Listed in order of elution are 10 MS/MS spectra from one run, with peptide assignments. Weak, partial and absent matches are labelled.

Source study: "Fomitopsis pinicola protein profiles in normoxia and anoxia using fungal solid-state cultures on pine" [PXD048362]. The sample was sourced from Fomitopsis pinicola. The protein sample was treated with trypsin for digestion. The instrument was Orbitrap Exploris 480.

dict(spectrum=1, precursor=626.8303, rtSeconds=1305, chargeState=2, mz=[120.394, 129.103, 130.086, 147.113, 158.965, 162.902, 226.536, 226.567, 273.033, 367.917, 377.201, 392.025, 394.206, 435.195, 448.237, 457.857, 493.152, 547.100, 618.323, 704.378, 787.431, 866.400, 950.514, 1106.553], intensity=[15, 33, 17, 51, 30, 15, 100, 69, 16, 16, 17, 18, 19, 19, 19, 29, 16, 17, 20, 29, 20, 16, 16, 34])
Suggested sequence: RFASIETATEK
Match probability: 90%
Matched peaks:
  147.113 y1 +K
  377.201 y3 +TE
  448.237 y4 +A
  704.378 b6
  1106.553 b10
  129.103 y1-H2O
  130.086 y1-NH3
  394.206 b7-H2O++
  618.323 precursor-NH3++

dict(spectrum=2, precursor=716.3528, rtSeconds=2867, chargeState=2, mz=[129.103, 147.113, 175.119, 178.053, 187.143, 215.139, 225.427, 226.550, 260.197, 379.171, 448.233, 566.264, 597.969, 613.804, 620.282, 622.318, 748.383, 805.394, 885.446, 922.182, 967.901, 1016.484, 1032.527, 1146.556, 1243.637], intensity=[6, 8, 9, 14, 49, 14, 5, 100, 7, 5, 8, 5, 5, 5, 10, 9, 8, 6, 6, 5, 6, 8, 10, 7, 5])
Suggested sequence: STPNGGIDVTDDLK
Match probability: 90%
Matched peaks:
  147.113 y1 +K
  260.197 y2 +L
  805.394 y7
  1032.527 y10 +GGI
  1146.556 y11 +N
  1243.637 y12 +P
  622.318 y12++
  129.103 y1-H2O
  613.804 y12-NH3++
Another precursor seems to contribute: TLADINEGFGDMHKGDC[Carbamidomethyl]IR (3+, m/z 717.00): y1 175.119, b2 215.139, y3 448.233, y5 620.282, y6 748.383, y8 1016.484

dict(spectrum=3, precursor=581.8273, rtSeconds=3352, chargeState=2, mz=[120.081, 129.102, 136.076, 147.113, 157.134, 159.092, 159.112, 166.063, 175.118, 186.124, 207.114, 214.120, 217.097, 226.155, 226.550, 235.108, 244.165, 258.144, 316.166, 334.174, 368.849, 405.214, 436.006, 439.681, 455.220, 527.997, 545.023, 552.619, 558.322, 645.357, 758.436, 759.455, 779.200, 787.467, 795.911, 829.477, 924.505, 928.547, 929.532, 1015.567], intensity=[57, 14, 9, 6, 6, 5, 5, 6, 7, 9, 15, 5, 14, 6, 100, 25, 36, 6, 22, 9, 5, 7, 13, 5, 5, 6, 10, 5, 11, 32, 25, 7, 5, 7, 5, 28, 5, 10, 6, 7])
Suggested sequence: FSVAISGGSLPK
Match probability: 99%
Matched peaks:
  147.113 y1 +K
  244.165 y2 +P
  558.322 y6
  645.357 y7 +S
  758.436 y8 +I
  829.477 y9 +A
  928.547 y10 +V
  1015.567 y11 +S
  235.108 b2 +FS
  334.174 b3 +V
  405.214 b4 +A
  129.102 y1-H2O
  226.155 y2-H2O
  217.097 b2-H2O
  316.166 b3-H2O
  207.114 a2
  258.144 int. SVA
  120.081 immonium F

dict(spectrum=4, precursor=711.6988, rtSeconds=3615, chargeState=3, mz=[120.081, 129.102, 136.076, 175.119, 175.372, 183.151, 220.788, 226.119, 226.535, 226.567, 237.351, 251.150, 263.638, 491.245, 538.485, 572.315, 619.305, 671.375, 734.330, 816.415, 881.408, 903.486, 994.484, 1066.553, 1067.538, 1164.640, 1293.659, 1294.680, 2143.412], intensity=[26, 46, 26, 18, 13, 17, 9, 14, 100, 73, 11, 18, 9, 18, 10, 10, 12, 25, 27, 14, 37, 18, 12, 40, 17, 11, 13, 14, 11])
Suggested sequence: KTLDNVPIGNSLFDQAGSEK
Match probability: 90%
Matched peaks:
  491.245 y5
  619.305 y6 +Q
  734.330 y7 +D
  881.408 y8 +F
  994.484 y9 +L
  671.375 b6
  129.102 y1-H2O
  120.081 immonium F

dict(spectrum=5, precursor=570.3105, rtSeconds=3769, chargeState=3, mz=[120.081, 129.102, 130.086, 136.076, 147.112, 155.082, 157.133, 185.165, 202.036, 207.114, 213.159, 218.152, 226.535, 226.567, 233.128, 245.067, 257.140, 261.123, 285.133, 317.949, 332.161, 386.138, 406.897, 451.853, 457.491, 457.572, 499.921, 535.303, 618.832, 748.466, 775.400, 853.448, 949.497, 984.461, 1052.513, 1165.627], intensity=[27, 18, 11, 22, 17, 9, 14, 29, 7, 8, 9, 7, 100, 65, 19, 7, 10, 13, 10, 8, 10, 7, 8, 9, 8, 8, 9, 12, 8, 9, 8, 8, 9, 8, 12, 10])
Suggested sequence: LVPYAIDEADKLYAK
Match probability: 90%
Matched peaks:
  147.112 y1 +K
  218.152 y2 +A
  1052.513 y9
  1165.627 y10 +I
  618.832 y11++ +A
  213.159 b2 +LV
  129.102 y1-H2O
  130.086 y1-NH3
  185.165 a2
  332.161 int. PYA
  136.076 immonium Y

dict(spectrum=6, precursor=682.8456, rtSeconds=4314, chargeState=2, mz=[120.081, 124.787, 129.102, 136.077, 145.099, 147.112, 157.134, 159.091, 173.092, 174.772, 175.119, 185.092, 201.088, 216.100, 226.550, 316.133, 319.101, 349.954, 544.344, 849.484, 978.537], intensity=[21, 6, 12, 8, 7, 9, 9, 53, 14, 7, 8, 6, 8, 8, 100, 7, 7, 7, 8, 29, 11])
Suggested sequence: AEWEGFTAIVNK
Match probability: 90%
Matched peaks:
  147.112 y1 +K
  544.344 y5
  849.484 y8 +GFT
  978.537 y9 +E
  201.088 b2 +AE
  129.102 y1-H2O
  173.092 a2
  120.081 immonium F
  159.091 immonium W

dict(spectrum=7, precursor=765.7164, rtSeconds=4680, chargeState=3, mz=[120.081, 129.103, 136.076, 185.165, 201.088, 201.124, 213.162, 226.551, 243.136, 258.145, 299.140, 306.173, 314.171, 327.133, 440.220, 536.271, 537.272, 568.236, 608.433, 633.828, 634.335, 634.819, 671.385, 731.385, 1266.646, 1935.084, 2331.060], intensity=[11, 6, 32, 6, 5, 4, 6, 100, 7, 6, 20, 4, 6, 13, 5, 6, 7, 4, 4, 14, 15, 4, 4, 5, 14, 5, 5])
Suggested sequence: YYLEAELFPPATNHLPYEK
Match probability: 60%
Also possible: something else (prob. 40%)
Matched peaks:
  536.271 y4
  1266.646 y11
  633.828 y11++
  327.133 b2 +YY
  440.220 b3 +L
  129.103 y1-H2O
  258.145 y2-H2O
  299.140 a2
  314.171 int. LEA
  120.081 immonium F
  136.076 immonium Y
  634.335 y11++ M+1

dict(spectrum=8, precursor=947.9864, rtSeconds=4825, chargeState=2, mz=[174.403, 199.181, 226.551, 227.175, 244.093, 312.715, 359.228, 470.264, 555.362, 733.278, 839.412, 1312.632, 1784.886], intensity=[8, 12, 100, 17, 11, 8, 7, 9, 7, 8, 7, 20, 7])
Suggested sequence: LIDQISGSLELASEYEK
Match probability: 90%
Matched peaks:
  839.412 y7
  1312.632 y12
  227.175 b2 +LI
  470.264 b4 +DQ
  199.181 a2

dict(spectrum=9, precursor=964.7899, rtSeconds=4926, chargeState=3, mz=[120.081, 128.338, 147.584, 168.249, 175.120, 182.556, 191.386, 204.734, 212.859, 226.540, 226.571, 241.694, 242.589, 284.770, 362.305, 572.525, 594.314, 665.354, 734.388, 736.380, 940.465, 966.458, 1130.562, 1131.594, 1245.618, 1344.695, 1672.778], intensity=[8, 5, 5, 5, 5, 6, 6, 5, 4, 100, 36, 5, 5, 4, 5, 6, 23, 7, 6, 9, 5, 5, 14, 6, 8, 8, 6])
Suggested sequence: STSPALGALGFSQSVDGFDDGFAAPGGHAR
Match probability: 60%
Also possible: something else (prob. 40%)
Matched peaks:
  175.120 y1 +R
  594.314 y6
  665.354 y7 +A
  736.380 y8 +A
  940.465 y10 +GF
  120.081 immonium F

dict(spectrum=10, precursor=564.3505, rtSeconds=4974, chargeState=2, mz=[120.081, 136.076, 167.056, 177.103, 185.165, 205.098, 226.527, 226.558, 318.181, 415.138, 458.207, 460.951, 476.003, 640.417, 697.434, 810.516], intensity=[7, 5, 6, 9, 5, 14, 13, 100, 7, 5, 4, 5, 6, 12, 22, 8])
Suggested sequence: GFLLGPIIAAR
Match probability: 90%
Matched peaks:
  640.417 y6
  697.434 y7 +G
  810.516 y8 +L
  205.098 b2 +GF
  318.181 b3 +L
  177.103 a2
  120.081 immonium F